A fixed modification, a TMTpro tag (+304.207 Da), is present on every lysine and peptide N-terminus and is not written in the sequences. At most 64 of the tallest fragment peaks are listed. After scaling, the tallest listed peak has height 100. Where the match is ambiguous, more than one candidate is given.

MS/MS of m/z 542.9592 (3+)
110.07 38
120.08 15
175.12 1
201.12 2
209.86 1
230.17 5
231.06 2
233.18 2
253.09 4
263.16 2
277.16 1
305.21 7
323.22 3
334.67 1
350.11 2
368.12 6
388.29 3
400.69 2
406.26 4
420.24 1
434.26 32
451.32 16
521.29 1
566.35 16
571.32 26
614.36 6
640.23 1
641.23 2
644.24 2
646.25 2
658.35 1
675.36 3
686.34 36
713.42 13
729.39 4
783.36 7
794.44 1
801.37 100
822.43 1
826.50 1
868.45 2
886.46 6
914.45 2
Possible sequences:
1. EHDDIFDK [very high]
Molecular formula: C60[13C]14H113N13[15N]4O23
Monoisotopic mass: 1625.8546 Da
Bonds covered: 7 of 7
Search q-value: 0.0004
Protein match: Dynamin-like GTPase OPA1, mitochondrial (OPA1, O60313)
Organism: Homo sapiens
Measured neutral mass: 1625.856 Da
Residues the ladder does not order: none
Marked peaks: b4 = 801.37; imm. H = 110.07; b3 = 686.34; b1 = 434.26; b2 = 571.32; y2 = 566.35; y1 = 451.32; imm. F = 120.08; y3 = 713.42; intact tag = 305.21; b4-H2O = 783.36; int(HDD) = 368.12; a5 = 886.46; int(HD) = 253.09; a1 = 406.26; b5 = 914.45; int(DD) = 231.06; b3-H2O^2 = 334.67; a3 = 658.35; b2-H2O^2 = 277.16; y4 = 826.50

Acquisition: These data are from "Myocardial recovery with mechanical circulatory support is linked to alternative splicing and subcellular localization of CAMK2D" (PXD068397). The specimen is from Homo sapiens. Cleavage enzyme: trypsin. Acquired on Q Exactive HF-X. Multiply charged fragments may be listed at their singly charged m/z, since the data were charge-deconvoluted.